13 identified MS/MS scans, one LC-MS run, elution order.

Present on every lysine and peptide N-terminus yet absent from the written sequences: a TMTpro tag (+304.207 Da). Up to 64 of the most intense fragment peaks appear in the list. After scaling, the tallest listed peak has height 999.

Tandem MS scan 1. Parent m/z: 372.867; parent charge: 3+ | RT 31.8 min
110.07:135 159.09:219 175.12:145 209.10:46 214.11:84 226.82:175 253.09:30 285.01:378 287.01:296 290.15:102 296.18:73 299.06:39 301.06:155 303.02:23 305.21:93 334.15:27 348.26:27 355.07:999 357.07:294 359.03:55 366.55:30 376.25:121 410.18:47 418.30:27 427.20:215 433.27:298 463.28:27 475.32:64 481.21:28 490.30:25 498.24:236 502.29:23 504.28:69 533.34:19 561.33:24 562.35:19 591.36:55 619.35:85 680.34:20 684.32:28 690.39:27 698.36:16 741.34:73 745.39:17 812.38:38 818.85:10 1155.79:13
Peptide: AGWAHDR [secure, 99%]
PTMs: only the fixed ones
Calculated mass: 1115.5797 Da
Matched intensity: 41%
Bond coverage: 6 of 6
Peak labels:
mz,ion
110.07,H immonium
159.09,W immonium
175.12,y1
214.11,y3 2+
290.15,y2
305.21,whole tag
334.15,y5-NH3 2+
348.26,a1
376.25,b1
410.18,y3-NH3
427.20,y3
433.27,b2
481.21,y4-NH3
498.24,y4
591.36,a3
619.35,b3
684.32,y5
690.39,b4
741.34,y6

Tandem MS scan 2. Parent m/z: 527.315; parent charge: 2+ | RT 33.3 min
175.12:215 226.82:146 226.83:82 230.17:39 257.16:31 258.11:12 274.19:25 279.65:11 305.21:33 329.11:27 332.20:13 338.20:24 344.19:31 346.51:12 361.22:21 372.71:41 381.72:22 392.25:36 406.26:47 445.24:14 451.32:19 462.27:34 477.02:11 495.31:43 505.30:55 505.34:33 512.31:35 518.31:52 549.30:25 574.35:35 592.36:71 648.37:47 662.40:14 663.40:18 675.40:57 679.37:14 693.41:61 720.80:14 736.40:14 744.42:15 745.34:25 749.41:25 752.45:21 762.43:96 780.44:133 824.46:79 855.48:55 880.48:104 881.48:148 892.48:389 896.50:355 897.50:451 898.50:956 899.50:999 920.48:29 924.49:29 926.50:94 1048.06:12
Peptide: TVSTSVR [secure, 99%]
PTMs: only the fixed ones
Calculated mass: 1052.6151 Da
Matched intensity: 20%
Bond coverage: 6 of 6
Peak labels:
mz,ion
175.12,y1
257.16,y2-NH3
274.19,y2
305.21,whole tag
344.19,y3-NH3
361.22,y3
406.26,b1
445.24,y4-NH3
462.27,y4
505.34,b2
518.31,precursor-H2O 2+
549.30,y5
574.35,b3-H2O
592.36,b3
648.37,y6
675.40,b4-H2O
693.41,b4
752.45,a5
762.43,b5-H2O
780.44,b5

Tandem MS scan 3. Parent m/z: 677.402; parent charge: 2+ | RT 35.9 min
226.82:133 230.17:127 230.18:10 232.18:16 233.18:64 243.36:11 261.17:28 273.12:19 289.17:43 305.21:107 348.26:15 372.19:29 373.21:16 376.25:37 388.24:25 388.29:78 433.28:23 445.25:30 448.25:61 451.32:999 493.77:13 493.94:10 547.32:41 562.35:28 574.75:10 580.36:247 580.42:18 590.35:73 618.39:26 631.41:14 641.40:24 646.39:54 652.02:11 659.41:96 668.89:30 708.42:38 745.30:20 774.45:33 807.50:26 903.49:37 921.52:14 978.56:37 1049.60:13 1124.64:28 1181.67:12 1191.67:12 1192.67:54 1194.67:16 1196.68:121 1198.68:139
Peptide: AGNVQEK [secure, 99%]
PTMs: only the fixed ones
Calculated mass: 1352.7909 Da
Matched intensity: 57%
Bond coverage: 6 of 6
Peak labels:
mz,ion
305.21,whole tag
348.26,a1
376.25,b1
433.28,b2
451.32,y1
547.32,b3
562.35,y2-H2O
580.36,y2
618.39,a4
646.39,b4
668.89,precursor-NH3 2+
708.42,y3
774.45,b5
807.50,y4
903.49,b6
921.52,y5
978.56,y6

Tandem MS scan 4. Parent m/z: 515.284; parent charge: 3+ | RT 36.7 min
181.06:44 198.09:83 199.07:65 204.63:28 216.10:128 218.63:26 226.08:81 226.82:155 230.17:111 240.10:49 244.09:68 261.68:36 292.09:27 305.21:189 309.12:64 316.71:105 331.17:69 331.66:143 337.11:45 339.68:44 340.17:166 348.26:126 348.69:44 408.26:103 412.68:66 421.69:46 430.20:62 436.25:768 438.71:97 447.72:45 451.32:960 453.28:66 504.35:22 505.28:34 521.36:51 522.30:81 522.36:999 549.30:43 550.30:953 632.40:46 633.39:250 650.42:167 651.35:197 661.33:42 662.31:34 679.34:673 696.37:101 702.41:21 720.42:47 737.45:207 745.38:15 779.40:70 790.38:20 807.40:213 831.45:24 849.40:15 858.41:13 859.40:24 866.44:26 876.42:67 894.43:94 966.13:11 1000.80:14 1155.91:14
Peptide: MNEQSQAK [secure, 99%]
PTMs: only the fixed ones
Calculated mass: 1542.8321 Da
Matched intensity: 76%
Bond coverage: 7 of 7
Peak labels:
mz,ion
198.09,int. QS-H2O
216.10,int. QS
226.08,int. NE-H2O
244.09,int. NE
261.68,y2 2+
305.21,whole tag
408.26,a1
436.25,b1
451.32,y1
504.35,y2-H2O
522.30,a2
522.36,y2
550.30,b2
632.40,y3-H2O
633.39,y3-NH3
650.42,y3
651.35,a3
661.33,b3-H2O
662.31,b3-NH3
679.34,b3
720.42,y4-NH3
737.45,y4
779.40,a4
790.38,b4-NH3
807.40,b4
866.44,a5
876.42,b5-H2O
894.43,b5

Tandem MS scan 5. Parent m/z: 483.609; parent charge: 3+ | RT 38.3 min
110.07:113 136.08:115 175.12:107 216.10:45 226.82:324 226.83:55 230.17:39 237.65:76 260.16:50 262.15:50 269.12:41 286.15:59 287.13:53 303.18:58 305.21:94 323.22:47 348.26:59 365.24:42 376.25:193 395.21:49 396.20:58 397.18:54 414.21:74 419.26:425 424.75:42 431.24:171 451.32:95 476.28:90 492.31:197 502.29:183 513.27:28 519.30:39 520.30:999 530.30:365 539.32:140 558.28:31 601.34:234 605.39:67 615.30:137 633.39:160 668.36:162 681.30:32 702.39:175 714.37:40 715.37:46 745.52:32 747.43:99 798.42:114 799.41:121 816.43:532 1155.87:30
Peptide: NTINTAVQQR [secure, 99%]
PTMs: only the fixed ones
Calculated mass: 1447.8068 Da
Matched intensity: 66%
Bond coverage: 9 of 9
Peak labels:
mz,ion
175.12,y1
216.10,int. NT
269.12,int. NTA-H2O
286.15,y2-NH3
287.13,int. NTA
303.18,y2
305.21,whole tag
414.21,y3-NH3
419.26,b1
431.24,y3
492.31,a2
502.29,b2-H2O
513.27,y4-NH3
520.30,b2
530.30,y4
601.34,y5
605.39,a3
633.39,b3
702.39,y6
747.43,b4
798.42,y7-H2O
799.41,y7-NH3
816.43,y7

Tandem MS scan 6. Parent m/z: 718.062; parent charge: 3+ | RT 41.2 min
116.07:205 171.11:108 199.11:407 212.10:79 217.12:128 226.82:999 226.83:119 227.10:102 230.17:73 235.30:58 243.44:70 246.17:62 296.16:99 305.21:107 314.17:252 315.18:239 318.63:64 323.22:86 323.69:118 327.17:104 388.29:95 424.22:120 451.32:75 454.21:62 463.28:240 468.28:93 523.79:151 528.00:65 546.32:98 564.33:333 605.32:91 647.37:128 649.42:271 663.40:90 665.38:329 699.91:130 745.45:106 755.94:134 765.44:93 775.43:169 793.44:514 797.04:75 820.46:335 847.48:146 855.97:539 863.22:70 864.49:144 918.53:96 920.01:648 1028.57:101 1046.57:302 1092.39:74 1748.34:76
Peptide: SATTQPSTKEAQPTP [secure, 99%]
PTMs: only the fixed ones
Calculated mass: 2151.1669 Da
Matched intensity: 55%
Bond coverage: 10 of 14
Peak labels:
mz,ion
116.07,y1
199.11,y2-H2O
217.12,y2
296.16,y3-H2O
305.21,whole tag
314.17,y3
327.17,int. TQP
424.22,y4-H2O
463.28,b2
546.32,b3-H2O
564.33,b3
647.37,b4-H2O
663.40,int. TKE
665.38,b4
755.94,b9 2+
765.44,a5
775.43,b5-H2O
793.44,b5
820.46,b10 2+
847.48,int. PSTKE
855.97,b11 2+
920.01,b12 2+

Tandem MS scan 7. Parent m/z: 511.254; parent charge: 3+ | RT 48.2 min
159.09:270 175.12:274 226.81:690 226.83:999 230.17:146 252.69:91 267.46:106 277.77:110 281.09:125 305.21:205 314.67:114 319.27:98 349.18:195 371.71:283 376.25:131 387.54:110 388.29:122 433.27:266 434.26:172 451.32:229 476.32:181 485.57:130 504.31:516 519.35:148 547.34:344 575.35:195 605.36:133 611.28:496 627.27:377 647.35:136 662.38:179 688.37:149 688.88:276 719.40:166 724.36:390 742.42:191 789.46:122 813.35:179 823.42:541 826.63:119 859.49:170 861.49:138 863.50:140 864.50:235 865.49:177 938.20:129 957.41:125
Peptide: AGAASGWDYSSR [secure, 99%]
PTMs: only the fixed ones
Calculated mass: 1530.7388 Da
Matched intensity: 30%
Bond coverage: 9 of 11
Peak labels:
mz,ion
159.09,W immonium
175.12,y1
305.21,whole tag
349.18,y3
376.25,b1
433.27,b2
476.32,a3
504.31,b3
575.35,b4
627.27,y5
662.38,b5
719.40,b6
813.35,y6
957.41,y8

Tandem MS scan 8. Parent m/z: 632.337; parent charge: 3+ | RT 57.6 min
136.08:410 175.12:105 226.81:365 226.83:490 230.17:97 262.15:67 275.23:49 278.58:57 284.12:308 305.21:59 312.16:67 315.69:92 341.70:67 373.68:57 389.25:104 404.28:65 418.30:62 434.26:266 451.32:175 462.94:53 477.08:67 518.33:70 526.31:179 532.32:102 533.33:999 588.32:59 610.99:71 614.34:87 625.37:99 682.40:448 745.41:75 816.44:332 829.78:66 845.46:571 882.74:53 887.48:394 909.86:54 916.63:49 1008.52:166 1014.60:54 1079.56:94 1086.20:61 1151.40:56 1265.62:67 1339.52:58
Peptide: EVPADAYYGVHTLR [secure, 99%]
PTMs: only the fixed ones
Calculated mass: 1893.9910 Da
Matched intensity: 64%
Bond coverage: 11 of 13
Peak labels:
mz,ion
136.08,Y immonium
175.12,y1
284.12,int. PAD
305.21,whole tag
341.70,y6 2+
389.25,y3
434.26,b1
526.31,y4
533.33,b2
625.37,y5
682.40,y6
816.44,b5
845.46,y7
887.48,b6
1008.52,y8
1079.56,y9
1265.62,y11

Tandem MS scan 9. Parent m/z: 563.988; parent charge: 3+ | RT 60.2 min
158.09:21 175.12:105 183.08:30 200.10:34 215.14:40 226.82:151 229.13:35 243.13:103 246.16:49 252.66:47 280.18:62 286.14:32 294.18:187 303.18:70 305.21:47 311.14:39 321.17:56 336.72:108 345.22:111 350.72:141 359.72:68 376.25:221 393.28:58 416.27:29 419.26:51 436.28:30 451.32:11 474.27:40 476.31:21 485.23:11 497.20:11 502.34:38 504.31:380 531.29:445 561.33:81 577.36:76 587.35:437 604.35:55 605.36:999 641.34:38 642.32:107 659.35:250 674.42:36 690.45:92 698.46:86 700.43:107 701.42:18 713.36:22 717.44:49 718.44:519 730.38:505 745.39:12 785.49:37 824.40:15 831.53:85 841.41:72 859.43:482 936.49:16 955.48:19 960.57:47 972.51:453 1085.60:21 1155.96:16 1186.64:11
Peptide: AQTILEAQGEVAR [secure, 99%]
PTMs: only the fixed ones
Calculated mass: 1688.9382 Da
Matched intensity: 80%
Bond coverage: 12 of 12
Peak labels:
mz,ion
158.09,y1-NH3
175.12,y1
200.10,int. AQ
215.14,int. TI
229.13,y2-NH3
243.13,int. LE
246.16,y2
286.14,int. GEV
305.21,whole tag
321.17,y6-H2O 2+
345.22,y3
376.25,b1
474.27,y4
476.31,a2
504.31,b2
531.29,y5
577.36,a3
587.35,b3-H2O
605.36,b3
641.34,y6-H2O
642.32,y6-NH3
659.35,y6
690.45,a4
700.43,b4-H2O
713.36,y7-NH3
718.44,b4
730.38,y7
831.53,b5
841.41,y8-H2O
859.43,y8
955.48,y9-NH3
960.57,b6
972.51,y9
1085.60,y10
1186.64,y11

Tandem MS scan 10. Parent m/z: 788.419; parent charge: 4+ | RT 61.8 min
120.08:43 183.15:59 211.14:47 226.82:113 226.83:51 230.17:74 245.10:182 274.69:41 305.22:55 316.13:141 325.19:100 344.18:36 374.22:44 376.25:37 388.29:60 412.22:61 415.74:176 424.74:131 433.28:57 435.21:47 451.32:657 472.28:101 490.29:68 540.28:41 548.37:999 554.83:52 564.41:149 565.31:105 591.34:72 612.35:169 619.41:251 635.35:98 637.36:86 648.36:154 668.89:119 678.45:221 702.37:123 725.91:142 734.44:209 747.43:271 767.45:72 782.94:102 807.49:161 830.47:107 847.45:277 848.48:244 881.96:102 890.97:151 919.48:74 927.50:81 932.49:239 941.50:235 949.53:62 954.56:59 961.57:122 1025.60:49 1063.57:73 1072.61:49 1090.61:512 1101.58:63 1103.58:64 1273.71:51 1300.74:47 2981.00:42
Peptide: QGEGKDLNNESTPM[Oxidation]AFENIK [secure, 99%]
PTMs: oxidation on M14
Calculated mass: 3149.6485 Da
Matched intensity: 41%
Bond coverage: 16 of 19
Peak labels:
mz,ion
120.08,F immonium
305.22,whole tag
316.13,int. PM[Oxidation]A
433.28,b1
451.32,y1
472.28,b2-H2O
490.29,b2
554.83,b5 2+
564.41,y2
591.34,a3
612.35,b6 2+
635.35,y8 2+
668.89,b7 2+
678.45,y3
725.91,b8 2+
782.94,b9 2+
807.49,y4
847.45,b10 2+
881.96,b11-H2O 2+
890.97,b11 2+
932.49,b12-H2O 2+
941.50,b12 2+
954.56,y5
1025.60,y6
Another precursor seems to contribute: ANTGVTLEPINSQNAPK (3+, m/z 788.11): y2 548.37, y3 619.41, b4 648.36, b5 747.43, b6 848.48, b7 961.57, b8 1090.61, b10 1300.74

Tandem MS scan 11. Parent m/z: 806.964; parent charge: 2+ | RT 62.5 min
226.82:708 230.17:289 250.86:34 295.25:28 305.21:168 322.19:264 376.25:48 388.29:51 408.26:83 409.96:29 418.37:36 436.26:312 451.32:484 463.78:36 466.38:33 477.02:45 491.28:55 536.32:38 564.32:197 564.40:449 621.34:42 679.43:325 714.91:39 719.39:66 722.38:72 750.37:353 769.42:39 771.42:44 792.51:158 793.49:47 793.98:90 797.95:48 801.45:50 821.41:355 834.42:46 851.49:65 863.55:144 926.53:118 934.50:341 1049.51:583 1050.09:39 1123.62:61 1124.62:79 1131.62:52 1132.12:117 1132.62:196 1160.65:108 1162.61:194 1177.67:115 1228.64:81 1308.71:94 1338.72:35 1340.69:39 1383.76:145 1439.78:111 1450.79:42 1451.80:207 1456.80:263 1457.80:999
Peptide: MQGEAIDIK [secure, 99%]
PTMs: only the fixed ones
Calculated mass: 1611.9151 Da
Matched intensity: 42%
Bond coverage: 8 of 8
Peak labels:
mz,ion
305.21,whole tag
408.26,a1
436.26,b1
451.32,y1
536.32,a2
564.32,b2
564.40,y2
621.34,b3
679.43,y3
722.38,a4
750.37,b4
792.51,y4
797.95,precursor-H2O 2+
821.41,b5
863.55,y5
934.50,b6
1160.65,y8-NH3
1162.61,b8
1177.67,y8

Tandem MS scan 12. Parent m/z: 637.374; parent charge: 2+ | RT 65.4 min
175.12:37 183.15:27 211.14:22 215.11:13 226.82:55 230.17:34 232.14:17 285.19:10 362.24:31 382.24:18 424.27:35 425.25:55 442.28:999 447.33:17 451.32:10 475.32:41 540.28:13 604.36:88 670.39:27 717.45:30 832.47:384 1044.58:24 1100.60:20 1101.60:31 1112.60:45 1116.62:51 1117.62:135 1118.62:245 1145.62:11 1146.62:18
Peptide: GIEIDPIGR [secure, 99%]
PTMs: only the fixed ones
Calculated mass: 1272.7362 Da
Matched intensity: 72%
Bond coverage: 7 of 8
Peak labels:
mz,ion
175.12,y1
183.15,int. PI-CO
211.14,int. PI
215.11,y2-NH3
232.14,y2
362.24,b1
424.27,y4-H2O
425.25,y4-NH3
442.28,y4
447.33,a2
475.32,b2
540.28,y5-NH3
604.36,b3
670.39,y6
717.45,b4
832.47,b5

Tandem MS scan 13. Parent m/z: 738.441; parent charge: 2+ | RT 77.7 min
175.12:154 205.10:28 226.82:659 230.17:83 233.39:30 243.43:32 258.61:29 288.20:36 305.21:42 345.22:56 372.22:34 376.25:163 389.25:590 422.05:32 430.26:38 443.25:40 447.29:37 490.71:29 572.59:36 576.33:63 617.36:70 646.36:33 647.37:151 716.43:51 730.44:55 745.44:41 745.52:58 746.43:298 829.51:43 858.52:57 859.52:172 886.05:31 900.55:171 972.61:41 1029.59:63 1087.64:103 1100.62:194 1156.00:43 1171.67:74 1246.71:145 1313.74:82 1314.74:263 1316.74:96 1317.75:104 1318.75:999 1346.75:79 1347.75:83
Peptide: AAEAVIIDTIR [secure, 99%]
PTMs: only the fixed ones
Calculated mass: 1474.8680 Da
Matched intensity: 43%
Bond coverage: 10 of 10
Peak labels:
mz,ion
175.12,y1
288.20,y2
305.21,whole tag
372.22,y3-NH3
376.25,b1
389.25,y3
443.25,int. IIDT
447.29,b2
576.33,b3
617.36,y5
647.37,b4
730.44,y6
746.43,b5
829.51,y7
859.52,b6
900.55,y8
972.61,b7
1029.59,y9
1087.64,b8
1100.62,y10

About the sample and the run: Enzyme: trypsin. Tandem mass spectra were obtained on Orbitrap Fusion Lumos.